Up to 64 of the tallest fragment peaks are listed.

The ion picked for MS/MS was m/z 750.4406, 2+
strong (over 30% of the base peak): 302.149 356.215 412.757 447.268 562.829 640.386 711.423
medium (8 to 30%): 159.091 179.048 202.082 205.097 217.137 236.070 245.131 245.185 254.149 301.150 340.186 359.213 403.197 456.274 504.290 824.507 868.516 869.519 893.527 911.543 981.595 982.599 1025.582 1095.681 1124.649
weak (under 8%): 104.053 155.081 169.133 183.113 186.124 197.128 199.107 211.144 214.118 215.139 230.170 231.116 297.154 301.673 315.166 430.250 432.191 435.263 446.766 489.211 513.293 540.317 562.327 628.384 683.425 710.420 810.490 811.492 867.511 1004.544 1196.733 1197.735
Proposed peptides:
1) [TMT6plex]-EAPIAISNVMLL (confidence 99%)
Molecular formula: C65[13C]4H119N14[15N]O19S
Calculated mass: 1498.8632 Da
Error: +2.3 ppm
Share of listed intensity explained: 31%
Bond coverage: 9 of 11
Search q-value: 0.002
Species: Oceanidesulfovibrio marinus
Measured neutral mass: 1498.867 Da
Residues the ladder does not order: P3-I4
Peak assignments: imm(M) (104.053) | whole tag (230.170) | y2 (245.185) | internal ISN-H2O (297.154) | internal SNV (301.150) | internal ISN (315.166) | b1 (359.213) | b2 (430.250) | internal SNVM (432.191) | b4 (640.386) | a5 (683.425) | b5 (711.423) | b6 (824.507) | b7-H2O (893.527) | b7 (911.543) | b8 (1025.582) | b9 (1124.649)

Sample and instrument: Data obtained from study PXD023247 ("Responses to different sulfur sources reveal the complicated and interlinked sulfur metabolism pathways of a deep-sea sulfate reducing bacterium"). The sample was prepared from Oceanidesulfovibrio marinus. Experimental condition: run type: fraction series; strain: CS1; material: cells. For digestion, trypsin was used. The measurements used Q Exactive Plus as the mass spectrometer and HCD for fragmentation.